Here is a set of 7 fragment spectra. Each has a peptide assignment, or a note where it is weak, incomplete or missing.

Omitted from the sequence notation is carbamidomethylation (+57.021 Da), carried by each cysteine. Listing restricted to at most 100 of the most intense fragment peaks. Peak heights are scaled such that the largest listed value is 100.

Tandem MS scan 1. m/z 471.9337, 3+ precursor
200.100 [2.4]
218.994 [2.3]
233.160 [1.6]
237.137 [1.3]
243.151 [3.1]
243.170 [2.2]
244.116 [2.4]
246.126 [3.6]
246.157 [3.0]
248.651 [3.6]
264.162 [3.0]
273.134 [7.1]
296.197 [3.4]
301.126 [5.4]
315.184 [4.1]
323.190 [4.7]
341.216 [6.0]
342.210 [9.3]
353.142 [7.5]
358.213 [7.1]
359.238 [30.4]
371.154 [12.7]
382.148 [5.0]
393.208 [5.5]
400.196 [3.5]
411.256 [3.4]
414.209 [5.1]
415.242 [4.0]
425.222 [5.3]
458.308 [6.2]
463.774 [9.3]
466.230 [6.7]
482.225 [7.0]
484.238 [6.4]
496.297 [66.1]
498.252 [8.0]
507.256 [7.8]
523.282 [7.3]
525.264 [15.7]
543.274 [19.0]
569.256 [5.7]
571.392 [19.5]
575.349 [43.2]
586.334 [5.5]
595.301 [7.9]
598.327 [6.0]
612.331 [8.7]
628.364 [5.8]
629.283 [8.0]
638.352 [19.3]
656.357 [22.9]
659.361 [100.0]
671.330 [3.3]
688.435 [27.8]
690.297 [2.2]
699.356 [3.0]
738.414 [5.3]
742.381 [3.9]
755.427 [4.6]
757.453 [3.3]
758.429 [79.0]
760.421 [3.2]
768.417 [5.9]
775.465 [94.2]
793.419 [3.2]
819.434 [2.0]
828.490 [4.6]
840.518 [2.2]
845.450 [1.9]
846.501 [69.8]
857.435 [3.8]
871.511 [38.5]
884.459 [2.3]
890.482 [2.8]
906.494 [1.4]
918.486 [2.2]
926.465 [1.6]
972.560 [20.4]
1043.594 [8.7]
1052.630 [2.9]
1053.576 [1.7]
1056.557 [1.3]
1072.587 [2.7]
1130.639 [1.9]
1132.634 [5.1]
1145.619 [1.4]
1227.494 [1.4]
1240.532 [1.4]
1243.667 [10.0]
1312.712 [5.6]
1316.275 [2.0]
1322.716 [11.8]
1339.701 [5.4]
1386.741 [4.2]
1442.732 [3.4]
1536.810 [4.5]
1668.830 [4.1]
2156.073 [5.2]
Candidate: TVT[Dehydrated]SATIVYHLAR, low; T[Dehydrated]VTSATIVYHLAR, low; TVTS[Dehydrated]ATIVYHLAR, very low
Localization is not certain.
Fragment annotation for the leading candidate:
ion	m/z
y5	659.361
y6	758.429
y4	496.297
y7	871.511
y3	359.238
b7	656.357
y8	972.560
b7-H2O	638.352
b6	543.274
b6-H2O	525.264
y3-NH3	342.210
y9	1043.594
internal YH-CO	273.134
y11-H2O(2+)	598.327
a7	628.364
internal YH	301.126
internal YHL	414.209
b8	755.427
y4(2+)	248.651
internal VYH	400.196
y2	246.157
b9	918.486
y10	1130.639

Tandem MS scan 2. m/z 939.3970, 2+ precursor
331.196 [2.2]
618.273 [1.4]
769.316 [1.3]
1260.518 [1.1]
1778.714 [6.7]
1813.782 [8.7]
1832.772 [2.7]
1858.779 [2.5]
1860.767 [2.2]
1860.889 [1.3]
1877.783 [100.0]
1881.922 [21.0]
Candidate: VPCNFTM[Oxidation]TAACYDPSK, fairly high
Bonds covered: 4 of 15
Fragment annotation:
ion	m/z
parent	1877.783
y15	1778.714
y3	331.196
b5	618.273
y6	769.316
y11	1260.518

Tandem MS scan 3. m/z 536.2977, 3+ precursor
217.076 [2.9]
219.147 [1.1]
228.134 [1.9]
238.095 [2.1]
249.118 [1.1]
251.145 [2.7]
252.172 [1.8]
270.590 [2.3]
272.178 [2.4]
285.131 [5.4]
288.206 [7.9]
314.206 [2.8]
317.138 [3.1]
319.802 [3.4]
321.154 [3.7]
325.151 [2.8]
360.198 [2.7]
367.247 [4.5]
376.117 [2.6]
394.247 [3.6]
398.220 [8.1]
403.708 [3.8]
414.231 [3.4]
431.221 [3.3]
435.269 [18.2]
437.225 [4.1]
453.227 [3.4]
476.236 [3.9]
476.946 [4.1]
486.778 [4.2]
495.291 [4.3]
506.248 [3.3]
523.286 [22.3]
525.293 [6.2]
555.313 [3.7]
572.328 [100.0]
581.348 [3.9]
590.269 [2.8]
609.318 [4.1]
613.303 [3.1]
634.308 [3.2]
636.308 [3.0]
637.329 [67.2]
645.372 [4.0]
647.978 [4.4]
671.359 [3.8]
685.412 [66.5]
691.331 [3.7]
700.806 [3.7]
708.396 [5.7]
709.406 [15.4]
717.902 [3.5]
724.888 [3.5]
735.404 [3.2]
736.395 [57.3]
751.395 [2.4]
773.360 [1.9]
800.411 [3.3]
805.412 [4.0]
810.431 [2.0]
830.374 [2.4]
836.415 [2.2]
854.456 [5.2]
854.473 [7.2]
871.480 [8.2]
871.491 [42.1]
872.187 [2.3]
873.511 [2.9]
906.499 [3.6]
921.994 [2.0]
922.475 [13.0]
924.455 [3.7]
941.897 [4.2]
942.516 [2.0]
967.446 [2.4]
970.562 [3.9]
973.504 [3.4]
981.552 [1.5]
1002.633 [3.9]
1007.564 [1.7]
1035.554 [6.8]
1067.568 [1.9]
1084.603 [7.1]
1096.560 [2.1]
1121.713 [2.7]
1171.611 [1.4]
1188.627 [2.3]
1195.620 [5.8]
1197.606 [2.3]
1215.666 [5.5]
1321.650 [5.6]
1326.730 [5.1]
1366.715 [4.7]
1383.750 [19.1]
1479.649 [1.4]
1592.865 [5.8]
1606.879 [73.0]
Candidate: unassigned

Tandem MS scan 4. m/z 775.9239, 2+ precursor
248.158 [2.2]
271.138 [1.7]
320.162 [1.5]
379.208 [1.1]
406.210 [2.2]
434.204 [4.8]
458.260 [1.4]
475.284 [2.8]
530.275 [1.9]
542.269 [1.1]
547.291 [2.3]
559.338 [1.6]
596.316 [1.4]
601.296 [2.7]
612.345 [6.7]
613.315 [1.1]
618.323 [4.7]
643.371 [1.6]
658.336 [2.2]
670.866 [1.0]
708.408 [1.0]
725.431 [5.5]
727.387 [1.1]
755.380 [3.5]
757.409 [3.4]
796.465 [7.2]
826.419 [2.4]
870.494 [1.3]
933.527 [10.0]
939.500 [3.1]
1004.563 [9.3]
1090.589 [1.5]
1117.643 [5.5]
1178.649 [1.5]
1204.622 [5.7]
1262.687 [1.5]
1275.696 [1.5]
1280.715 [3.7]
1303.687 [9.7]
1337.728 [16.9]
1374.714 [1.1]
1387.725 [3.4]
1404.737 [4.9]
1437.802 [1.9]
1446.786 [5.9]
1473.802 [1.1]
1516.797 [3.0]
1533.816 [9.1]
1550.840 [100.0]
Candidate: NVGYLAHAIHQVTK, high
Bonds covered: 12 of 13
Fragment annotation:
ion	m/z
parent	1550.840
y12	1337.728
y8	933.527
b12	1303.687
y9	1004.563
y7	796.465
y5	612.345
b11	1204.622
y10	1117.643
y6	725.431
b13	1404.737
b4	434.204
b6	618.323
y11	1280.715
b7	755.380
b13-NH3	1387.725
b9	939.500
y4	475.284
b6-NH3	601.296
b8	826.419
b5	547.291
y2	248.158
a4	406.210
b10-NH3(2+)	530.275
b3	271.138
a12	1275.696
y11-H2O	1262.687
internal VGY	320.162
y4-NH3	458.260
internal IHQ	379.208
a7	727.387
y6-NH3	708.408

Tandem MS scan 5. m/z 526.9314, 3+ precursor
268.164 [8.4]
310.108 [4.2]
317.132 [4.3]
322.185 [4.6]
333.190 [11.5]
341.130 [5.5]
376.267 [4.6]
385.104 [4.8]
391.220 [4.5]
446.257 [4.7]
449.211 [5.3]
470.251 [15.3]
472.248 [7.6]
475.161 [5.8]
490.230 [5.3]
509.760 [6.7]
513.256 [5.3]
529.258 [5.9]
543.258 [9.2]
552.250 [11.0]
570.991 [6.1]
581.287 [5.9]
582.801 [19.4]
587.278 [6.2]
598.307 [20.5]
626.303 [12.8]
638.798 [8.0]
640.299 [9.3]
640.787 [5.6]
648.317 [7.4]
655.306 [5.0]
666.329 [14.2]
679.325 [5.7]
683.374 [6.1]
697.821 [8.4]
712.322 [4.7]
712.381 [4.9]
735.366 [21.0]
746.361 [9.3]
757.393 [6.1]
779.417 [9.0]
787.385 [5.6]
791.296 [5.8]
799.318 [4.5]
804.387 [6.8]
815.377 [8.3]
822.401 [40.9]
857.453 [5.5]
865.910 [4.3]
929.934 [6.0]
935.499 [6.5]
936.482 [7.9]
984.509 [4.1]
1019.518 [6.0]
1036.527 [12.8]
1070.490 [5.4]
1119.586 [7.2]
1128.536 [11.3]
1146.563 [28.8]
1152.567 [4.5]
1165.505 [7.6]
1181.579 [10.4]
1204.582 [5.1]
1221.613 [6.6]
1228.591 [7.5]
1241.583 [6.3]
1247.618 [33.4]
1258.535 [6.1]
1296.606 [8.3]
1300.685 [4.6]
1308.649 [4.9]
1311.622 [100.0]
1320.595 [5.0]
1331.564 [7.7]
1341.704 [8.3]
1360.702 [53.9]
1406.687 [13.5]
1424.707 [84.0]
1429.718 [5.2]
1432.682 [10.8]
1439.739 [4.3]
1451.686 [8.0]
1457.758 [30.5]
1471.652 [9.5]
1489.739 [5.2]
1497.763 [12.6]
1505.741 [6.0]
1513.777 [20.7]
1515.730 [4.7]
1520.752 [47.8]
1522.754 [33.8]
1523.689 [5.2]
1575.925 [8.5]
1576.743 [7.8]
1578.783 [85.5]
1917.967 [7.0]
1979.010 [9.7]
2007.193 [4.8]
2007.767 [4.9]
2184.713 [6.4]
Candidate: GPLM[Oxidation]QTISHQHWK, high
Bonds covered: 10 of 12
Fragment annotation:
ion	m/z
y10	1311.622
parent	1578.783
y11	1424.707
y11-CH4SO	1360.702
y6	822.401
y10-CH4SO	1247.618
y12-CH4SO	1457.758
y9-H2O	1146.563
y5	735.366
y4	598.307
y9(2+)	582.801
y3	470.251
y11-H2O	1406.687
b6-H2O	626.303
y8	1036.527
y2	333.190
b12	1432.682
b5	543.258
b3	268.164
b11-H2O	1228.591
y6-H2O	804.387
y8-H2O(2+)	509.760
b7	757.393
y8-NH3	1019.518
y4-NH3	581.287
internal LM[Oxidation]QT	490.230

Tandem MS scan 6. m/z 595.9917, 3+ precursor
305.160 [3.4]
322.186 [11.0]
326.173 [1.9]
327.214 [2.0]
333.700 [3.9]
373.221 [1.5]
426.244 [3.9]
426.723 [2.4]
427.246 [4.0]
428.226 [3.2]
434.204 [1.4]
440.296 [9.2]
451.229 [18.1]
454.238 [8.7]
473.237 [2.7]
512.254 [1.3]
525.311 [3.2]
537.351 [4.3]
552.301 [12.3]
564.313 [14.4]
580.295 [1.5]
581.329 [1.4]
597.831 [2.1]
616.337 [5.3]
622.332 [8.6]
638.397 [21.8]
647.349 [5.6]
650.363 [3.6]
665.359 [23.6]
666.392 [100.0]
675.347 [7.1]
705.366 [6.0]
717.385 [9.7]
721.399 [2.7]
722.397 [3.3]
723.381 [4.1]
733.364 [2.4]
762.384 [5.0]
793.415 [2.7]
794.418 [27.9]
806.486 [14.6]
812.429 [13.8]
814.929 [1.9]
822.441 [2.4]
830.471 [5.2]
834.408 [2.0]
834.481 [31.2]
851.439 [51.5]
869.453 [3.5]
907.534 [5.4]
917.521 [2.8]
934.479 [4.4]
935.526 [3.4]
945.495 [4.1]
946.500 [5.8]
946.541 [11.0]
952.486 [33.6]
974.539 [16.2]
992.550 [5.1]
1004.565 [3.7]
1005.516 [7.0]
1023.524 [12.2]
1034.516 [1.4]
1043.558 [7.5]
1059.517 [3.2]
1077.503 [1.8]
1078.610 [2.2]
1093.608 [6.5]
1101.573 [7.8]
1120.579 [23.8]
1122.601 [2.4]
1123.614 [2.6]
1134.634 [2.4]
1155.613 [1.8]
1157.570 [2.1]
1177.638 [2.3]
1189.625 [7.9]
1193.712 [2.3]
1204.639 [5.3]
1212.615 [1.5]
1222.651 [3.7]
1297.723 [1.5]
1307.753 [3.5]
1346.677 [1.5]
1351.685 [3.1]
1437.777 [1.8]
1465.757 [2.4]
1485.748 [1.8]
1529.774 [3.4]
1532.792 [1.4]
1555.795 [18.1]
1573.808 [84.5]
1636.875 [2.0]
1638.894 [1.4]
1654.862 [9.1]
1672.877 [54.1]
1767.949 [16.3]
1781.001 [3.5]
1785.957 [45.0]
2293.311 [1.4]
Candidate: LVARPEPATGFT[Dehydrated]LEFR, low
Fragment annotation:
ion	m/z
b6	666.392
y14	1573.808
y15	1672.877
y7	851.439
parent	1785.957
y8	952.486
b8	834.481
y6	794.418
y10	1120.579
a6	638.397
y3	451.229
y14-H2O	1555.795
b10-H2O	974.539
a8	806.486
y4	564.313
y9	1023.524
y2	322.186
b4	440.296
y15-H2O	1654.862
internal ARPE	454.238
y9-H2O	1005.516
y5	647.349
a9	907.534
b12-H2O	1204.639
b10	992.550
y8-H2O	934.479
b5	537.351
b6(2+)	333.700
b12	1222.651
y2-NH3	305.160
b9	935.526
b9-H2O	917.521
internal FT[Dehydrated]LE	473.237
b11-NH3 13C	1123.614
b11-NH3	1122.601
y7-NH3	834.408
internal VAR	327.214
internal T[Dehydrated]LE	326.173
y13-NH3	1485.748
y12	1346.677
b7-H2O(2+)	373.221
y3-NH3	434.204

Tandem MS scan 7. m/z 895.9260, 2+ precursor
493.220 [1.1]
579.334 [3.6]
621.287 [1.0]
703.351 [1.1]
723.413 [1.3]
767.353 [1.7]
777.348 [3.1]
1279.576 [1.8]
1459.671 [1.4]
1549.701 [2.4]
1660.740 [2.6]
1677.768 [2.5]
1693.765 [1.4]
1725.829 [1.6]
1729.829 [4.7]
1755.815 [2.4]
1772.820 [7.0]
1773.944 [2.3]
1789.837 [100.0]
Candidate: IQQTDDSLIHFCWK, fairly high
Bonds covered: 4 of 13
Fragment annotation:
ion	m/z
y5	777.348
y13-NH3	1660.740
y13	1677.768
y12	1549.701
y3	493.220

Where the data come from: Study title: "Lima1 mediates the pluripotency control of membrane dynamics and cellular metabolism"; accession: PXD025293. The sample analysed here came from Mus musculus. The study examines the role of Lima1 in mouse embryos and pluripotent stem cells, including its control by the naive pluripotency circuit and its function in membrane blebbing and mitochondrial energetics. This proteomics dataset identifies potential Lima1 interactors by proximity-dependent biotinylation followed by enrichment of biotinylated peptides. Cleavage enzyme: trypsin. Source instrument: timsTOF Pro. The peak lists were processed by MaxQuant, which moves fragments of known charge to their 1+ m/z.